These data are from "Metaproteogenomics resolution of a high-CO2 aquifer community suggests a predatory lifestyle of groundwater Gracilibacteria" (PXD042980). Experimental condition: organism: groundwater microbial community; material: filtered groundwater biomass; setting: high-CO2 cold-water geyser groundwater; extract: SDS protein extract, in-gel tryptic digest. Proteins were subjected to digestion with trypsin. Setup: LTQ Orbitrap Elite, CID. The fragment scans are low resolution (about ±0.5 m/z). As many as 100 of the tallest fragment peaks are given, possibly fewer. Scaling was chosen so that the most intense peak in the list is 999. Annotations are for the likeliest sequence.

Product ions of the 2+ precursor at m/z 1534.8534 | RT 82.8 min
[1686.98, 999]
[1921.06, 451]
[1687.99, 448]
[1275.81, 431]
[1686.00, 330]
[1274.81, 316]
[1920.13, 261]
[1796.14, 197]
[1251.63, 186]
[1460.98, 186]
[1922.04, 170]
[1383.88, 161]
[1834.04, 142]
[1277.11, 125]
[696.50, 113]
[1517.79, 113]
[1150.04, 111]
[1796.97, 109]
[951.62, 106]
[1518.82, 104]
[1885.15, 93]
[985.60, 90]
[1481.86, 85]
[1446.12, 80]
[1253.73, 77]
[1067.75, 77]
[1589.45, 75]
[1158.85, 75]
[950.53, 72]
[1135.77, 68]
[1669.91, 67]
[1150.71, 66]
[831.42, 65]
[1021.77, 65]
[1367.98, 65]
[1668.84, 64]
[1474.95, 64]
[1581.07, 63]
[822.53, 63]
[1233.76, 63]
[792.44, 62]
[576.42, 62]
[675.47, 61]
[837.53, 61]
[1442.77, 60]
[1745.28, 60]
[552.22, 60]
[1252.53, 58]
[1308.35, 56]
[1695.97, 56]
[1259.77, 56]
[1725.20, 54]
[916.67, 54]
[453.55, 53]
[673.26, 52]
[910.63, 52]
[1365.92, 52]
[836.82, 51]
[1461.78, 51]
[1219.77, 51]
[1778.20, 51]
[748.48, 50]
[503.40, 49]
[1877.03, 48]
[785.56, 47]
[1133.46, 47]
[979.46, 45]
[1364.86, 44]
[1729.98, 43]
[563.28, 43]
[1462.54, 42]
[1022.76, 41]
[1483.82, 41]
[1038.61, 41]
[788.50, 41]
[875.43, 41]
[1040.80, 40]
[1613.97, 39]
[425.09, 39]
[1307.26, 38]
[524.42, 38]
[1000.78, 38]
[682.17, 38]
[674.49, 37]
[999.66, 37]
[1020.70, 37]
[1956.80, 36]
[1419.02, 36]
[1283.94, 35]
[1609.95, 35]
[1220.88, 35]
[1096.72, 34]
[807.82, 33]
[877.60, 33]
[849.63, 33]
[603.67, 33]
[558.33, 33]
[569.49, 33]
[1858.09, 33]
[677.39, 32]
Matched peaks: 503.40 is y5 | 950.53 is y9 | 1274.81 is y12 | 1460.98 is y14 | 1517.79 is y15 | 1686.00 is y17 | 1920.13 is y19 | 1307.26 is y26++ | 569.49 is b5 | 822.53 is b8 | 1383.88 is b13 | 1695.97 is b17 | 951.62 is y19-H2O++ | 1219.77 is b12-NH3 | 1365.92 is b13-H2O | 1220.88 is b12-NH3 13C | 1518.82 is y15 13C
Assignment: LTQIIGPVVDISFPAGSVPNIYNAVVISGK
Reliability: probable
Modified residues: none
Calculated mass: 3067.6958 Da
Share of listed intensity explained: 22%
Backbone bonds with an ion: 11 of 29